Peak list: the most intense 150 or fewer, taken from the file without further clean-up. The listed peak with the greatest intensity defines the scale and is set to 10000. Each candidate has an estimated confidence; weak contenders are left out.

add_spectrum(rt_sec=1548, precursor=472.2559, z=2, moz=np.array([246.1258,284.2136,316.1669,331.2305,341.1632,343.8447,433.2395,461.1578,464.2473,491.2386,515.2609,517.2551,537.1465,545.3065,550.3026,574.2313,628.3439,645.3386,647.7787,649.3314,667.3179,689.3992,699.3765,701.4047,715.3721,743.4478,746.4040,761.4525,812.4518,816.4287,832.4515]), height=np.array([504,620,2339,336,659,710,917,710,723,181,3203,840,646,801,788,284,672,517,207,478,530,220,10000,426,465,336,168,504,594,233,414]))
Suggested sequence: MIALPQDR, 99%
Modified residues: none | Elemental formula: C40H70N12O12S | Precursor mass error: +1.7 ppm | Source protein: Peptide chain release factor 1 (prfA, Q57B22) | Measured neutral mass: 942.497 Da | Order not shown by the fragments: P5-R8
Fragment ions: {"515.2609": "y4", "628.3439": "y5", "699.3765": "y6", "812.4518": "y7", "316.1669": "b3"}

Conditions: Sample from Brucella abortus. Recorded for this sample: material: cell lysate; extract: Strep-tag affinity pull-down of MpcA (MagStrep XT beads). Protease used: trypsin. The mass spectrometer was timsTOF Pro.